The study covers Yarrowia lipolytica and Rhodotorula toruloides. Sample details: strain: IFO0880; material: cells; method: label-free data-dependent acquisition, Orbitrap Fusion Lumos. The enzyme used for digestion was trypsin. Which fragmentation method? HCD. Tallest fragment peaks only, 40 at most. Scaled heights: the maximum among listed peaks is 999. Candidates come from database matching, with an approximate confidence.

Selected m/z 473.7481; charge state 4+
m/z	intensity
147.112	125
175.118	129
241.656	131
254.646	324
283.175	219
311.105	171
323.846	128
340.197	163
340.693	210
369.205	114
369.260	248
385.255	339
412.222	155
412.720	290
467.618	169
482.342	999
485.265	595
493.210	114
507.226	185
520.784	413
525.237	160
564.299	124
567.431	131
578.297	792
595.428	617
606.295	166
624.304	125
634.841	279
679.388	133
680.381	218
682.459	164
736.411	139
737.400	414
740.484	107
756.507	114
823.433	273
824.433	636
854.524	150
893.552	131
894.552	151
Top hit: YM(ox)ITVIDAPGHRDFIK [strong]
PTMs: oxidation on M2; Chemical formula: C86H134N22O24S; Monoisotopic mass: 1890.9662 Da; Precursor mass error: -1.5 ppm; Cleavages seen: 7 of 15; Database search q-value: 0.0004
What each peak is:
| m/z | ion |
|---|---|
| 147.11 | y1+ |
| 485.27 | y8++ |
| 323.85 | y8+++ |
| 520.78 | y9++ |
| 578.30 | y10++ |
| 634.84 | y11++ |
| 311.11 | b2+ |
| 525.24 | b4+ |
| 624.30 | b5+ |
| 507.23 | b4-H2O+ |
| 606.30 | b5-H2O+ |